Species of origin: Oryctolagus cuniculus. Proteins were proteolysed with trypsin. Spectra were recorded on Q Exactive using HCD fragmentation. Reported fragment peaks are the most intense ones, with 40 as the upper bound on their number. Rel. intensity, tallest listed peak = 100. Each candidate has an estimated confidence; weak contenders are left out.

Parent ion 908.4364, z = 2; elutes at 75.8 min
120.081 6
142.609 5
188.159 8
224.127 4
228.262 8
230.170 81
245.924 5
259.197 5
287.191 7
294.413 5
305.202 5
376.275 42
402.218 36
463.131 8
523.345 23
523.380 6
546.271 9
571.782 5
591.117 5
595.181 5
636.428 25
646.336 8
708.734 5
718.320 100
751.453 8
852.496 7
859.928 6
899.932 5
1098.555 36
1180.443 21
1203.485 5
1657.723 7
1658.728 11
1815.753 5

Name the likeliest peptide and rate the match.
[TMT6plex]-GDGSGDPC[Methylthio]TDLFK[TMT6plex]
P(correct): 0.99

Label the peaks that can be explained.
{"120.081": "F immonium", "230.170": "whole tag", "259.197": "a1", "287.191": "b1", "376.275": "y1", "402.218": "b2", "463.131": "DPC[Methylthio]T internal", "523.345": "y2", "546.271": "b4", "636.428": "y3", "718.320": "b6", "751.453": "y4", "852.496": "y5", "1098.555": "y7", "1180.443": "b10"}

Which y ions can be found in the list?
y1, y2, y3, y4, y5 and y7.

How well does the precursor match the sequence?
The expected m/z is 908.4365, making the error -0.1 ppm.